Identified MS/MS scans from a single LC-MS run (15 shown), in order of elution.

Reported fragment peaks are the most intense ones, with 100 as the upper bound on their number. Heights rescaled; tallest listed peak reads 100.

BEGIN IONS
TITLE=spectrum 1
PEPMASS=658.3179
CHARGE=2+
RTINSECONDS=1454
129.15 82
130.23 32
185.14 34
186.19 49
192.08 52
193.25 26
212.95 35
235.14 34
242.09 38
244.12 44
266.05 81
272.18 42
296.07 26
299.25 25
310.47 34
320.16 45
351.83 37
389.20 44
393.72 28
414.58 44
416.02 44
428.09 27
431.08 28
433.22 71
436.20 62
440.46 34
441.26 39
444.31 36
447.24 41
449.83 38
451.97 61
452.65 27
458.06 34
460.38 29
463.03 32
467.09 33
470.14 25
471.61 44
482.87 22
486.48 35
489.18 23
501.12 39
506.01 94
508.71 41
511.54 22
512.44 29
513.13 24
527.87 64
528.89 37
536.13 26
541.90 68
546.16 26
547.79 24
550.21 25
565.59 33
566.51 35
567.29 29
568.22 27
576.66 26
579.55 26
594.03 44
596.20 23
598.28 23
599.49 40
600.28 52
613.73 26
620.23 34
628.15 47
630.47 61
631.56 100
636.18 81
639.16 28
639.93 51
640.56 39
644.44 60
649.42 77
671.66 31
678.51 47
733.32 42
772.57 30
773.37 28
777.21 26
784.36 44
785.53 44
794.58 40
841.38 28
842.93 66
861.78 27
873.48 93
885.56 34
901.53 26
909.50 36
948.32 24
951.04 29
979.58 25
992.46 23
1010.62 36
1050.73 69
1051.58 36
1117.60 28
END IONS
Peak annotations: {"y3": 389.20, "y6": 644.44, "y8": 873.48, "y9": 1010.62, "y9^2": 506.01, "b2": 235.14, "y1-H2O": 129.15, "y9-H2O": 992.46, "precursor-H2O^2": 649.42}
Peptide call: SFAHNDPASLEK - 90%
Theoretical neutral mass: 1314.6204 Da | Matched intensity: 14% | Cleavages seen: 5 of 11

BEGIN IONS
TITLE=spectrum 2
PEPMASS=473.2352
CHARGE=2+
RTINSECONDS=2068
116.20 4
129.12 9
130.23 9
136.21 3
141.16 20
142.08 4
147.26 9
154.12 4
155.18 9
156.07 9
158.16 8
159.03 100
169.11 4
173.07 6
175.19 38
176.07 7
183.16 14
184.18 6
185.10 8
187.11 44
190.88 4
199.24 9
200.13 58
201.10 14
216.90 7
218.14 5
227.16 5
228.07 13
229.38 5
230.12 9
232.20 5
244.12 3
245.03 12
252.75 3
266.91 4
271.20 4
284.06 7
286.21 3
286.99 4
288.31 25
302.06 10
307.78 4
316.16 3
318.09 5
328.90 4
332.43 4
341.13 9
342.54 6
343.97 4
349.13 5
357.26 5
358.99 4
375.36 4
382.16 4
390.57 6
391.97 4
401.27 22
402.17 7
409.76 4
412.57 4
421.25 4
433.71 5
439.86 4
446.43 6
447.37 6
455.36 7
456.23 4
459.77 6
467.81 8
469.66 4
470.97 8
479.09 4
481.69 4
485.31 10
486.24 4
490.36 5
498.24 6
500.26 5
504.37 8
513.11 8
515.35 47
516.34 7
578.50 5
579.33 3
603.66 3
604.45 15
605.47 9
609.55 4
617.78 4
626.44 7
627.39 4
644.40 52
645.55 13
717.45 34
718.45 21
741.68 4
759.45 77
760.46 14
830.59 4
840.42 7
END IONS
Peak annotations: {"y1": 175.19, "y2": 288.31, "y3": 401.27, "y4": 515.35, "y5": 644.40, "y6": 759.45, "b2": 187.11, "b3": 302.06, "y1-NH3": 158.16, "y2-NH3": 271.20, "y5-H2O": 626.44, "b2-H2O": 169.11, "b3-H2O": 284.06, "a2": 159.03, "y3+i": 402.17, "y4+i": 516.34, "y5+i": 645.55, "y6+i": 760.46}
Peptide call: DADENLIR - 99%
Theoretical neutral mass: 944.4563 Da | Matched intensity: 45% | Cleavages seen: 6 of 7

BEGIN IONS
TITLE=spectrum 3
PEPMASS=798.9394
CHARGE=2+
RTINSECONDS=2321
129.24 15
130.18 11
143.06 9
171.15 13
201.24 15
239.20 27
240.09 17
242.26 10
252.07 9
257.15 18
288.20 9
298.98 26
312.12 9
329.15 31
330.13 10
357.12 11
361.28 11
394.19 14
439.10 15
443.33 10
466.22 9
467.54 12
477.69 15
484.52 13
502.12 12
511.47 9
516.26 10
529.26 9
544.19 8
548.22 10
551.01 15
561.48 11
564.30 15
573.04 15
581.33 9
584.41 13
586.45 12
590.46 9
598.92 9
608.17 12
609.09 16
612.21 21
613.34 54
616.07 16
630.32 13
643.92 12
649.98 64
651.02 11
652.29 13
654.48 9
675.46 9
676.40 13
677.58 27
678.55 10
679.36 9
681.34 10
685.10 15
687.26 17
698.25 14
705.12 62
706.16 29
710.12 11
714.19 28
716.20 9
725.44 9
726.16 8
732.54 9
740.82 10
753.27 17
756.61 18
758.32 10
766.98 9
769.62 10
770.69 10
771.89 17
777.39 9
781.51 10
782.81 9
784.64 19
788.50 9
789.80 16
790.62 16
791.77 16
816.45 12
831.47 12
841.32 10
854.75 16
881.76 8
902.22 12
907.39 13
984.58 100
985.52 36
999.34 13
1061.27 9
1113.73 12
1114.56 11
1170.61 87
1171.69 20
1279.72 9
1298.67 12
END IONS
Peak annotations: {"y5": 529.26, "y8": 816.45, "y10": 984.58, "y11": 1113.73, "y12": 1170.61, "y13": 1298.67, "y13^2": 649.98, "b2": 171.15, "b3": 298.98, "b6": 613.34, "b8": 781.51, "y2-NH3": 257.15, "y14-H2O^2": 705.12, "b5-H2O": 466.22, "a2": 143.06, "precursor-H2O^2": 789.80, "y10+i": 985.52, "y12+i": 1171.69}
Peptide call: GIQKGEPASEAAALVR - 99%
Theoretical neutral mass: 1595.8631 Da | Matched intensity: 35% | Cleavages seen: 7 of 15

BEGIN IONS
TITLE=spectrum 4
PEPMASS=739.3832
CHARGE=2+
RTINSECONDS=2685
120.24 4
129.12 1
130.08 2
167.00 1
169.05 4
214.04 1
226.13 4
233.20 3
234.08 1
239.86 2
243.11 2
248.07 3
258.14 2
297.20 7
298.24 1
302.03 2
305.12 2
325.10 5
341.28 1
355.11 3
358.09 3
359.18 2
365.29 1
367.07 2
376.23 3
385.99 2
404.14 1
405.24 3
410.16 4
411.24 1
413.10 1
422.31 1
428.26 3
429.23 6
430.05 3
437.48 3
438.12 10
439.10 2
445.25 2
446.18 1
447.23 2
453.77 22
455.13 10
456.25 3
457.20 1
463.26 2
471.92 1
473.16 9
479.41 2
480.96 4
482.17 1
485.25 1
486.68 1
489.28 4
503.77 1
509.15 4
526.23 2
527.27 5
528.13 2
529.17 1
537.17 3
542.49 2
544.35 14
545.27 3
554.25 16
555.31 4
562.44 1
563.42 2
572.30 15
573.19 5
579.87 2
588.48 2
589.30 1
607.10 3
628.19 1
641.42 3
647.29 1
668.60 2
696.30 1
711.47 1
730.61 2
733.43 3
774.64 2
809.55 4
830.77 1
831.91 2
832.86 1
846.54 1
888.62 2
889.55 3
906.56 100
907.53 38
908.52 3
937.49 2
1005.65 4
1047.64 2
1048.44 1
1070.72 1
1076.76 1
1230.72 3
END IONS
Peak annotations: {"y4": 428.26, "y6": 641.42, "y8": 809.55, "y8^2": 405.24, "y9": 906.56, "y9^2": 453.77, "y10": 1005.65, "y13": 1230.72, "b2": 248.07, "b3": 305.12, "b5": 473.16, "b6": 572.30, "y9-NH3": 889.55, "b5-H2O": 455.13, "b6-H2O": 554.25, "a5": 445.25, "a6": 544.35, "precursor-H2O^2": 730.61, "b6+i": 573.19, "y9+i": 907.53}
Peptide call: SC[Carbamidomethyl]GPAVPPAVNPGVR - 99%
Theoretical neutral mass: 1476.7507 Da | Matched intensity: 59% | Cleavages seen: 7 of 14

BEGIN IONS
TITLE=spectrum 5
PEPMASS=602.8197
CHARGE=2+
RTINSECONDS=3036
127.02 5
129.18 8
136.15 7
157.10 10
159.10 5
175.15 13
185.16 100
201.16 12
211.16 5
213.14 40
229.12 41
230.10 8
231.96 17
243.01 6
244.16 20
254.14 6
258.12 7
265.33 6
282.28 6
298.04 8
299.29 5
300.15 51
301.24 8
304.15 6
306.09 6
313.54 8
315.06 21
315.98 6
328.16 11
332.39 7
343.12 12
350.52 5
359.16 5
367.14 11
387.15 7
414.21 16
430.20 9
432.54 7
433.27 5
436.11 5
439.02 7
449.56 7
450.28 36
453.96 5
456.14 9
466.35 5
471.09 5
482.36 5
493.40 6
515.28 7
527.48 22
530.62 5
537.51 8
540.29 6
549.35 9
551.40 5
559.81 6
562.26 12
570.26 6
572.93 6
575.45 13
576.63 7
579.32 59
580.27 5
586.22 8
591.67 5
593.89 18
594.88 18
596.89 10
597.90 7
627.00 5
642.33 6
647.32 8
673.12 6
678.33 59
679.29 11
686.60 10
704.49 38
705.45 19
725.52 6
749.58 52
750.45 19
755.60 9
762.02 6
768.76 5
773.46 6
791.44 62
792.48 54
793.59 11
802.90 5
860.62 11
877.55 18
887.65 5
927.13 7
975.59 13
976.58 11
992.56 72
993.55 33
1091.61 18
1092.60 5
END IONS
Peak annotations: {"y1": 175.15, "y2": 231.96, "y4": 450.28, "y5": 579.32, "y6": 678.33, "y7": 749.58, "y8": 877.55, "y9": 992.56, "y10": 1091.61, "b2": 213.14, "b3": 328.16, "b4": 456.14, "b5": 527.48, "b7": 755.60, "y1-H2O": 157.10, "y4-NH3": 433.27, "y5-NH3": 562.26, "y9-NH3": 975.59, "a2": 185.16, "a3": 300.15, "precursor-H2O^2": 593.89, "y5+i": 580.27, "y6+i": 679.29, "y7+i": 750.45, "y9+i": 993.55, "y10+i": 1092.60}
Peptide call: IVDQAVEAFGR - 99%
Theoretical neutral mass: 1203.6248 Da | Matched intensity: 49% | Cleavages seen: 9 of 10

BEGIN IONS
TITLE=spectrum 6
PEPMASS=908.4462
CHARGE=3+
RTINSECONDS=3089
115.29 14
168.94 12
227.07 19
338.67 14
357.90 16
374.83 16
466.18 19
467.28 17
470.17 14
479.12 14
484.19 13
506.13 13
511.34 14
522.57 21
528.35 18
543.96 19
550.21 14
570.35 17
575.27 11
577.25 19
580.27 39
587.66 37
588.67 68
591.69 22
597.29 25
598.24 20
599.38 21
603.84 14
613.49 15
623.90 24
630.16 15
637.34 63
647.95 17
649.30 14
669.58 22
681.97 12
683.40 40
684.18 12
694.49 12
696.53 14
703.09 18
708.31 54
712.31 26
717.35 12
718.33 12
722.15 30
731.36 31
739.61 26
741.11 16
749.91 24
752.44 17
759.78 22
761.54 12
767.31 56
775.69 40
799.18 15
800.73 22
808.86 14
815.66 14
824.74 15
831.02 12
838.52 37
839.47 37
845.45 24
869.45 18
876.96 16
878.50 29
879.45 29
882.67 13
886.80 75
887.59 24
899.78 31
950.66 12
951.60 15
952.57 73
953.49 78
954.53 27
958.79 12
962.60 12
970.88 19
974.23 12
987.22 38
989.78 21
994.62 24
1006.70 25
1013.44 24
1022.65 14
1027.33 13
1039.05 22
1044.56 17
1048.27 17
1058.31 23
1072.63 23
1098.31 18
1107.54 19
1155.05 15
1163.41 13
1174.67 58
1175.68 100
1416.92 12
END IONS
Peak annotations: {"y4": 466.18, "y6": 580.27, "y7": 637.34, "y8": 708.31, "y10": 878.50, "y12": 1006.70, "y14": 1174.67, "y23^2": 886.80, "b7": 767.31, "b8": 838.52, "b9": 952.57, "b18^2": 775.69, "b26^2": 1072.63, "b12-H2O": 1175.68, "b5 or b12^2": 597.29}
Peptide call: RPLDDVAANPGSGGGGGAPAGAGIAGGGGFSR - 99%
Theoretical neutral mass: 2722.3172 Da | Matched intensity: 30% | Cleavages seen: 10 of 31

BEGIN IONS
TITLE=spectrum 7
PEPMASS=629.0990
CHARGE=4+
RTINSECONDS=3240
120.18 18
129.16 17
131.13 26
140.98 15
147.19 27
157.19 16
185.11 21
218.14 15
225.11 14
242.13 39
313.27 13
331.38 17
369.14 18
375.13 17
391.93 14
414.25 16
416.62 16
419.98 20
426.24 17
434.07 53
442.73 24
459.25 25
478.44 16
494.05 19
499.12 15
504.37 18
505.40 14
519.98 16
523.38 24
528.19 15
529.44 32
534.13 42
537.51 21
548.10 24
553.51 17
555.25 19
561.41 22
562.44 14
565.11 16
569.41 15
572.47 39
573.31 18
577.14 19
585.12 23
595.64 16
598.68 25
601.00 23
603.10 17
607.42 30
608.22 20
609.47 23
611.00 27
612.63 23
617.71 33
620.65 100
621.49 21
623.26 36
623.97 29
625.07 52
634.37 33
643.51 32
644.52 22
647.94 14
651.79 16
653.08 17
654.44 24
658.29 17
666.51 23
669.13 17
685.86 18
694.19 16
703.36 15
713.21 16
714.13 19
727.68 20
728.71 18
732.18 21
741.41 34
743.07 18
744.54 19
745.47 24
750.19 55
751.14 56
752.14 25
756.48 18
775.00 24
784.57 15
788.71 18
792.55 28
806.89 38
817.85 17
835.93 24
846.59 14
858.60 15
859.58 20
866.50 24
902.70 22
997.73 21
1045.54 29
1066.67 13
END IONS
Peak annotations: {"y1": 147.19, "y2": 218.14, "y3": 331.38, "y5": 572.47, "y6": 643.51, "y7": 744.54, "y9": 902.70, "y13^2": 623.97, "b2": 242.13, "b12^2": 634.37, "b15^2": 750.19, "b16^2": 806.89, "y1-H2O": 129.16, "y3-H2O": 313.27, "y4 or b8^2": 459.25, "imm. F": 120.18, "y5+i": 573.31}
Peptide call: LQKGETFLVHGGSSGIGTTAIQIAK - 99%
Theoretical neutral mass: 2512.3649 Da | Matched intensity: 20% | Cleavages seen: 10 of 24

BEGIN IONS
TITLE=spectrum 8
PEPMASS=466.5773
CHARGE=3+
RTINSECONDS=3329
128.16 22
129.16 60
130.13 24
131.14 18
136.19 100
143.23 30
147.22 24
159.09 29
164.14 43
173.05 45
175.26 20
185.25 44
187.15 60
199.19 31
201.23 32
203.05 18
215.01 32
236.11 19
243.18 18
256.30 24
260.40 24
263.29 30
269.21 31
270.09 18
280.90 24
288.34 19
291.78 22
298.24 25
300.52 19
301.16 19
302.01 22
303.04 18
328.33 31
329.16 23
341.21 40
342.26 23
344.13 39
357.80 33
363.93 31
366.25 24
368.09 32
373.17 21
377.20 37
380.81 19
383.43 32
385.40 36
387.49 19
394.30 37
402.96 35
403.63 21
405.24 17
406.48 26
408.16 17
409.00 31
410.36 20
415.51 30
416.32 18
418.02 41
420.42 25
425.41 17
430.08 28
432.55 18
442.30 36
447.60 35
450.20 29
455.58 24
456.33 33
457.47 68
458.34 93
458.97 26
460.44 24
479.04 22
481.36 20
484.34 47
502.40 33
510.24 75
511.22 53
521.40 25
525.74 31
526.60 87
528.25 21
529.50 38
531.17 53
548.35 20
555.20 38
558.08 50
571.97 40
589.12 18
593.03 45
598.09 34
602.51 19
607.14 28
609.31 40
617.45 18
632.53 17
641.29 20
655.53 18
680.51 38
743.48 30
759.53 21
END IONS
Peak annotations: {"y1": 175.26, "y3": 409.00, "y4": 510.24, "y5": 609.31, "y11^2": 593.03, "b5": 484.34, "b6": 555.20, "imm. Y": 136.19}
Peptide call: VNGNVAYAVTSFR - 95%
Theoretical neutral mass: 1396.7099 Da | Matched intensity: 13% | Cleavages seen: 7 of 12

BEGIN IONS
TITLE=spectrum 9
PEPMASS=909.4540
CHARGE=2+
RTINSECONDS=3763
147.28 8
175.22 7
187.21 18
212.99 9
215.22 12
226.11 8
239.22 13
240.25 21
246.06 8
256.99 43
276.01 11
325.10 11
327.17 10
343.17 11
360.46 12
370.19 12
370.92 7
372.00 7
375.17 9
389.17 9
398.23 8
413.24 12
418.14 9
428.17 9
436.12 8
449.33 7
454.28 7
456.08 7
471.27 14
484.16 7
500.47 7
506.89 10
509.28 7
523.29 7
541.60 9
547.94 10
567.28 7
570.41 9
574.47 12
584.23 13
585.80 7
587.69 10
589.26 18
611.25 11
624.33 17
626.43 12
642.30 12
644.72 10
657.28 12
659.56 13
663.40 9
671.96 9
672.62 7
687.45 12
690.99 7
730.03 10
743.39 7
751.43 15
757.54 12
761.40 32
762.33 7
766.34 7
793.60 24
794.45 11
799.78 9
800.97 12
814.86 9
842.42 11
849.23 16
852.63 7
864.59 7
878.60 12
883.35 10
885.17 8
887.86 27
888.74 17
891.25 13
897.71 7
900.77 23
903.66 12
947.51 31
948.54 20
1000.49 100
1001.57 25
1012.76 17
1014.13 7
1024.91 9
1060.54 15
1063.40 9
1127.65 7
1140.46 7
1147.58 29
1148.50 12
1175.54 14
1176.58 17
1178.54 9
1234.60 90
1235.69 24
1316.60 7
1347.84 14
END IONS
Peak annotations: {"y1": 175.22, "y2": 246.06, "y3": 375.17, "y10": 1000.49, "y11": 1147.58, "y11^2": 574.47, "y12": 1234.60, "b2": 215.22, "b3": 343.17, "b4": 471.27, "b5": 584.23, "y7-NH3": 642.30, "b4-NH3": 454.28, "b5-NH3": 567.28, "a2": 187.21, "precursor-H2O^2": 900.77, "y10+i": 1001.57, "y11+i": 1148.50, "y12+i": 1235.69}
Peptide call: TIQQISFPDEAAAAEAR - 99%
Theoretical neutral mass: 1816.8955 Da | Matched intensity: 31% | Cleavages seen: 9 of 16

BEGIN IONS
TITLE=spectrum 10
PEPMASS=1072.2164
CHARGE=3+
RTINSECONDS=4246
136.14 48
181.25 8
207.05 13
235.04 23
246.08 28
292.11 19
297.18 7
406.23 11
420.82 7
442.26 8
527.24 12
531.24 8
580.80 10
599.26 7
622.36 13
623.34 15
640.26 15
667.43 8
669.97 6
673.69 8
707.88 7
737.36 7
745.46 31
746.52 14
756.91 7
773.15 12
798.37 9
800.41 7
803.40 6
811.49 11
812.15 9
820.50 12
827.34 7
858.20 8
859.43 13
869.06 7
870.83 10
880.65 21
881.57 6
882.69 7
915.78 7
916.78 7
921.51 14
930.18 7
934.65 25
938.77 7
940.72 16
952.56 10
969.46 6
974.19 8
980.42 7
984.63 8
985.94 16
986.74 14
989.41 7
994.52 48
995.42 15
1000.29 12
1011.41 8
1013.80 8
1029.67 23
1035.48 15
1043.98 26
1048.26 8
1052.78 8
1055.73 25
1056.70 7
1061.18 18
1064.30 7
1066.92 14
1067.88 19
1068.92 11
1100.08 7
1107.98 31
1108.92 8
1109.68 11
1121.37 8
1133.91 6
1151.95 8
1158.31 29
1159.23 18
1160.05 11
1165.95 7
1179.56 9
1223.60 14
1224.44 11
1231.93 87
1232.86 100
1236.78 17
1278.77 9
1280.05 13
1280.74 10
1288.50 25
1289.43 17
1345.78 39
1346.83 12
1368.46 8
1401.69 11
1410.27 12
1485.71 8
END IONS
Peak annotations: {"y2": 246.08, "y3^2": 181.25, "y7": 745.46, "y8": 858.20, "y12": 1278.77, "y16^2": 880.65, "y17^2": 930.18, "y19^2": 1043.98, "y20^2": 1107.98, "y21^2": 1158.31, "y22^2": 1231.93, "y23^2": 1288.50, "b2": 235.04, "b5": 640.26, "b20^2": 1179.56, "b26^2": 1485.71, "y10-NH3": 1035.48, "a2": 207.05, "y18^2 or y26^3": 994.52, "imm. Y": 136.14, "y7+i": 746.52}
Peptide call: AYYQNIFTQVQVRPVEPEHGIPISSDAR - 99%
Theoretical neutral mass: 3213.6207 Da | Matched intensity: 34% | Cleavages seen: 13 of 27

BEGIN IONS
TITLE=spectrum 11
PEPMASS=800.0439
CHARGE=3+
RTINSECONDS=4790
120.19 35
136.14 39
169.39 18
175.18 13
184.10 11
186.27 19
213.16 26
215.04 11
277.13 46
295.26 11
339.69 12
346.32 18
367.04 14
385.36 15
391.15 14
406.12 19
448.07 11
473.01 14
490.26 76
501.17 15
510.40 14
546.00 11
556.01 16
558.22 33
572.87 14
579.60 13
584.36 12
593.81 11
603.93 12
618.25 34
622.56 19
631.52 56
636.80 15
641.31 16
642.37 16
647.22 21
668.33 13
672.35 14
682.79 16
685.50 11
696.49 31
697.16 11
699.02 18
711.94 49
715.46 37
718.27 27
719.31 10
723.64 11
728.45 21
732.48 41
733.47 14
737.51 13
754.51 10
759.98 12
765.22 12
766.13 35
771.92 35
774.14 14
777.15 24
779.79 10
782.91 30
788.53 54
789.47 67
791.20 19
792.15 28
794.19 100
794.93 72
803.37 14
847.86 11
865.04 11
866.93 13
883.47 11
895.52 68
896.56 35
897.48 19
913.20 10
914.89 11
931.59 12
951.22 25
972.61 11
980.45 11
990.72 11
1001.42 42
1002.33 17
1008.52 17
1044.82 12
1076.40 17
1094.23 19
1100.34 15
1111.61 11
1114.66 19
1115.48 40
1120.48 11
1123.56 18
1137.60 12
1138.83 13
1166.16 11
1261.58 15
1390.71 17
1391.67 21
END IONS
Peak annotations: {"y1": 175.18, "y4": 490.26, "y5": 618.25, "y6": 732.48, "y7": 895.52, "y8": 1008.52, "y9": 1137.60, "b6": 718.27, "b7": 789.47, "b9": 1001.42, "b10": 1114.66, "b10^2": 558.22, "b11": 1261.58, "b11^2": 631.52, "b12": 1390.71, "precursor-H2O^3": 794.19, "imm. F": 120.19, "imm. Y": 136.14, "b6+i": 719.31, "y6+i": 733.47, "y7+i": 896.56, "b9+i": 1002.33}
Peptide call: AMREDDAPDLFEIYNQPAFR - 99%
Theoretical neutral mass: 2397.1059 Da | Matched intensity: 36% | Cleavages seen: 11 of 19

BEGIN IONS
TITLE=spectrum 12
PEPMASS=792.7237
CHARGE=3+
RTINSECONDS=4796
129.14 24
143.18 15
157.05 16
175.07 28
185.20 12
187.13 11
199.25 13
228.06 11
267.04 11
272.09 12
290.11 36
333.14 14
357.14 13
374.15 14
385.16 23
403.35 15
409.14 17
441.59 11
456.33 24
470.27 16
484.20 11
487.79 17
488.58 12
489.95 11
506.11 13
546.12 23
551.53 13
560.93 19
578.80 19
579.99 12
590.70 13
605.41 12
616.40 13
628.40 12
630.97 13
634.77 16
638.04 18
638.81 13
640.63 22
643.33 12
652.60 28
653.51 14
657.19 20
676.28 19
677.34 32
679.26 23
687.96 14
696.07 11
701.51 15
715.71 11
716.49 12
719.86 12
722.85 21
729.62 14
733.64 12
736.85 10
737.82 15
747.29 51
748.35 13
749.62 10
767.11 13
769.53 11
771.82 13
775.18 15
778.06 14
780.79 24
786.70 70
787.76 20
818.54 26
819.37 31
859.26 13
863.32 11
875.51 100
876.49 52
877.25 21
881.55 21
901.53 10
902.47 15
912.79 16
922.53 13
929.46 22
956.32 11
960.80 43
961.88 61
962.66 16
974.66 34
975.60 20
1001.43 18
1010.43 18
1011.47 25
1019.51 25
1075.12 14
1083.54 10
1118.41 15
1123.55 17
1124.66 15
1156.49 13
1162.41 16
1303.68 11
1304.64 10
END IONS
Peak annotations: {"y1": 175.07, "y5": 676.28, "y6": 747.29, "y7": 818.54, "y8": 875.51, "y9": 974.66, "b12": 1303.68, "b12^2": 652.60, "b2-H2O or y2-H2O": 272.09, "y2 or b2": 290.11, "b3-H2O or y3-H2O": 385.16, "y3 or b3": 403.35, "precursor-H2O^3": 786.70, "y6+i": 748.35, "y8+i": 876.49, "y9+i": 975.60, "b12+i": 1304.64}
Peptide call: EC[Carbamidomethyl]LASLKDEAGEVVGAAC[Carbamidomethyl]LIDR - 98%
Theoretical neutral mass: 2375.1461 Da | Matched intensity: 29% | Cleavages seen: 7 of 21

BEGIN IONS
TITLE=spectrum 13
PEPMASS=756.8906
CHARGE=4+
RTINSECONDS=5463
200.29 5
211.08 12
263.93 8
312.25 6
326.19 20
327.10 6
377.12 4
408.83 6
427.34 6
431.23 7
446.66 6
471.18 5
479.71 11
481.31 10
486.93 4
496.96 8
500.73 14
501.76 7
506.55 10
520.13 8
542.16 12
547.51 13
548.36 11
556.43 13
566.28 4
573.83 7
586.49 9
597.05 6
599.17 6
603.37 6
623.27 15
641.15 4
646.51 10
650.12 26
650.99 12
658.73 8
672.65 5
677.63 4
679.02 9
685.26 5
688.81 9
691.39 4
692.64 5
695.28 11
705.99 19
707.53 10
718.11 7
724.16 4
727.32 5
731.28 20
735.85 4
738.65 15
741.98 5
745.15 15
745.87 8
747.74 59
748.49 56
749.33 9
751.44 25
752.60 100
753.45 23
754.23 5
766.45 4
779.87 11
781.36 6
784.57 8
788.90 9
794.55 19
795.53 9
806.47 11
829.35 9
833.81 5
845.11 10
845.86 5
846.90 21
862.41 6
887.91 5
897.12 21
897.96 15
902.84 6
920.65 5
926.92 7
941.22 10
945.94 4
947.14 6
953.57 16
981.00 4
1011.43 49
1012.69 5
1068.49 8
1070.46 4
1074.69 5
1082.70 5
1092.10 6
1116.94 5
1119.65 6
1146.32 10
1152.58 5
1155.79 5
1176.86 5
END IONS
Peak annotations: {"y12^2": 650.12, "y13^2": 707.53, "y14^2": 788.90, "y15^2": 846.90, "y16^2": 897.12, "y17^2": 953.57, "y18^2": 1011.43, "b6": 481.31, "b8": 695.28, "b9": 794.55, "b12": 1119.65, "b16^2": 806.47, "precursor-H2O^4": 752.60, "b9+i": 795.53}
Peptide call: SAGGHATLVPLDLTDYDAIDRLGAALNER - 90%
Theoretical neutral mass: 3023.5312 Da | Matched intensity: 28% | Cleavages seen: 10 of 28

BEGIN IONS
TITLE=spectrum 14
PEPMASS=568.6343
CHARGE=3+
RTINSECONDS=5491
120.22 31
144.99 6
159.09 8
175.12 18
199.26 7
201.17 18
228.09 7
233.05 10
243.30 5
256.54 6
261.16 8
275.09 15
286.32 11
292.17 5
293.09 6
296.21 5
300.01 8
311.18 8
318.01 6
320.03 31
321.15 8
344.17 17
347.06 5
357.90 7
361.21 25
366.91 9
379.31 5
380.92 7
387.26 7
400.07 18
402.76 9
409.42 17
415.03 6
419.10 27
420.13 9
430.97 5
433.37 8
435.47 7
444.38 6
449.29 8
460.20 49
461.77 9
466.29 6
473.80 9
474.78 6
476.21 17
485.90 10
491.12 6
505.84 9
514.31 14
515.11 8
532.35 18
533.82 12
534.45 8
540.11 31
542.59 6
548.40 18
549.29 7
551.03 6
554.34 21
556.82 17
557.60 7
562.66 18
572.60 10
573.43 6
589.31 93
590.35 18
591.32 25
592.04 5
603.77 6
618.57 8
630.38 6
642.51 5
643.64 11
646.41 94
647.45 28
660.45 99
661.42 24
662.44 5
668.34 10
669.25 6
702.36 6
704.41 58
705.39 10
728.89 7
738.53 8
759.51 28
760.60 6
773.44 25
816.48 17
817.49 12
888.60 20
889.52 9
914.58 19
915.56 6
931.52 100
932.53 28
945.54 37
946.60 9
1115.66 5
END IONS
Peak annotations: {"y1": 175.12, "y2": 361.21, "y3": 460.20, "y4": 589.31, "y5": 660.45, "y6": 773.44, "y6^2": 387.26, "y7": 888.60, "y8": 945.54, "y11^2": 643.64, "b4": 532.35, "b5": 646.41, "b6": 759.51, "b7": 816.48, "b8": 931.52, "b8^2": 466.29, "b10": 1115.66, "precursor-H2O^3": 562.66, "imm. F": 120.22, "imm. W": 159.09, "y4+i": 590.35, "b5+i": 647.45, "y5+i": 661.42, "b6+i": 760.60, "y7+i": 889.52, "b8+i": 932.53, "y8+i": 946.60}
Peptide call: RFDLNLGDIAEVWR - 99%
Theoretical neutral mass: 1702.8791 Da | Matched intensity: 52% | Cleavages seen: 11 of 13

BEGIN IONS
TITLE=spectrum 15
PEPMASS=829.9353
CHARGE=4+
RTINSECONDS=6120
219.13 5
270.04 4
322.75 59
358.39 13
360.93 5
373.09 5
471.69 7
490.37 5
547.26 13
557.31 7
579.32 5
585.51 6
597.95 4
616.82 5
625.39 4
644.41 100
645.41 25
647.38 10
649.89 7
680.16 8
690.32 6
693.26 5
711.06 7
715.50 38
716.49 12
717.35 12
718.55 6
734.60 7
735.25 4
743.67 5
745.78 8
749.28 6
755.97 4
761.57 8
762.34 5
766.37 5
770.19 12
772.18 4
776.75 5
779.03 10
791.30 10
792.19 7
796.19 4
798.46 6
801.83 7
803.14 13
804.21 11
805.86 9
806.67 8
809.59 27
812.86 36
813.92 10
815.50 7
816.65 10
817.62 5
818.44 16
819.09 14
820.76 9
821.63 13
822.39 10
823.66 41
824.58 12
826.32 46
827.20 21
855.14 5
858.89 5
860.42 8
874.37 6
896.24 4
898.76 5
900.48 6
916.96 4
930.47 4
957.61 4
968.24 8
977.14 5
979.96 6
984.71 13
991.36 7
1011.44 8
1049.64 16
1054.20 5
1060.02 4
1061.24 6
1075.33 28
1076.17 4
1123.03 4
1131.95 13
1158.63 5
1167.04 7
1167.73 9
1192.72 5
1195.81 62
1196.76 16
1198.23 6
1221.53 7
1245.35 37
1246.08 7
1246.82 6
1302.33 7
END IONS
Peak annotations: {"y4": 490.37, "y5": 547.26, "y6": 644.41, "y6^2": 322.75, "y7": 715.50, "y7^2": 358.39, "y10": 984.71, "y17^2": 898.76, "y23^2": 1192.72, "y31^3": 1049.64, "b16^2": 761.57, "b17^2": 826.32, "b20^2": 1011.44, "b21^2": 1075.33, "b22^2": 1131.95, "b24^2": 1195.81, "b25^2": 1245.35, "y6+i": 645.41, "y7+i": 716.49}
Peptide call: GLLDGLLGHGSDLSADEVDRQLAGVLAPGESVR - 99%
Theoretical neutral mass: 3315.7059 Da | Matched intensity: 43% | Cleavages seen: 14 of 32

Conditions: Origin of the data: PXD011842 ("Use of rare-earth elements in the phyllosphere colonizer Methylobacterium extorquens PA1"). The sample was obtained from Methylorubrum extorquens PA1. Experimental condition: strain: PA1; material: bacterial cells; setting: in planta (Arabidopsis thaliana phyllosphere). Cleavage enzyme: trypsin. These are HCD spectra acquired on Orbitrap Fusion. Low-resolution MS/MS; allow 0.5 m/z on fragment masses.